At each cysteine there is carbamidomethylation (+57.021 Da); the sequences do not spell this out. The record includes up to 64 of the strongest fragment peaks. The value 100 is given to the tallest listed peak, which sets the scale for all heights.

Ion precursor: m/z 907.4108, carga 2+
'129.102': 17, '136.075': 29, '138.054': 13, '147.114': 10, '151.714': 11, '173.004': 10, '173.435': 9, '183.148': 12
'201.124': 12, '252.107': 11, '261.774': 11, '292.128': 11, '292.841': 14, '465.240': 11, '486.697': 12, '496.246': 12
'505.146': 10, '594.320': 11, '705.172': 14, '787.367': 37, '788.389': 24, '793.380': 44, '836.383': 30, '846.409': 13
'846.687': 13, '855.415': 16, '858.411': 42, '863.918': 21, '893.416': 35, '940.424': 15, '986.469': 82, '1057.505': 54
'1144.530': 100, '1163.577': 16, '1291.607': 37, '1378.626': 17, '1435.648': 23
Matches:
  SGFSGSFSAQAGSFGTYR (99%)
Mods: none
Explained intensity: 52%
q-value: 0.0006
Order not fixed by the main ion series: S1-F3, G12-F14, G15-R18
Fragment assignments: y_4 = 496.246 | y_7 = 787.367 | y_8 = 858.411 | y_9 = 986.469 | y_10 = 1057.505 | y_11 = 1144.530 | y_12 = 1291.607 | y_13 = 1378.626 | y_14 = 1435.648 | b_3 = 292.128 | Y immonium = 136.075

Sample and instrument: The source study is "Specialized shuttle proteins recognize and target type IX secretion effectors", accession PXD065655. The origin of the sample is Flavobacterium johnsoniae. The sample: strain: CJ1827 (streptomycin-resistant derivative of ATCC 17061); material: cell lysate; medium: Casitone Yeast Extract (CYE); extract: anti-GFP co-immunoprecipitation after DSSO cross-linking. The peptides result from digestion with trypsin. Measurements were performed with Q Exactive Plus as the instrument. Fragment peaks have been charge-reduced to 1+ wherever their charge could be determined.